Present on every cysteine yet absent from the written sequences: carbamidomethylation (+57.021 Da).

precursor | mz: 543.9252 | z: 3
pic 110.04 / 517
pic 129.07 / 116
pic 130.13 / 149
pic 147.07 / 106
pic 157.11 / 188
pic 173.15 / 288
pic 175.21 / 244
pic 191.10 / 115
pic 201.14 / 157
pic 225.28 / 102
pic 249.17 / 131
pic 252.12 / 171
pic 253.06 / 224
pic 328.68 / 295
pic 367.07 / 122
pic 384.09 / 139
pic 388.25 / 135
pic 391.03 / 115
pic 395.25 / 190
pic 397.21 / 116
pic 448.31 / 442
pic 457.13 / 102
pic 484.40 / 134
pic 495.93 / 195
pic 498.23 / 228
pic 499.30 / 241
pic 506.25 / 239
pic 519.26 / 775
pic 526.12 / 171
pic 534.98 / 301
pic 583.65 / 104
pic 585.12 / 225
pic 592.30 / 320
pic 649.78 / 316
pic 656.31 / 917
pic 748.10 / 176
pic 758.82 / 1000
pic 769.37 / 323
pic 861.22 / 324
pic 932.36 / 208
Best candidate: ISMDHNYIHALCR (prob. 99%)
Mods: only the fixed ones
Calculated monoisotopic mass: 1628.7552 Da
Precursor error: -0.9 ppm
Cleavages seen: 9 of 12
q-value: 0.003
Precursor neutral mass: 1628.754 Da
Residues whose order the peaks leave open: D4-N6, L11-C12
Fragment annotation: 110.04 = imm(H) | 157.11 = y1-H2O | 173.15 = a2 | 175.21 = y1 | 201.14 = b2 | 328.68 = y5 2+ | 395.25 = y9 3+ or b10 3+ | 448.31 = y3 | 519.26 = y4 | 649.78 = y10 2+ | 656.31 = y5 | 758.82 = y12 2+ | 769.37 = y6 | 861.22 = b7 | 932.36 = y7

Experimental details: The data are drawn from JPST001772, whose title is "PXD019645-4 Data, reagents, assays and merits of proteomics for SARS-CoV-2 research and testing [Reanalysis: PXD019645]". Digested with trypsin. What were the spectra measured on? Orbitrap Fusion Lumos. The fragment scans are low resolution (about ±0.5 m/z).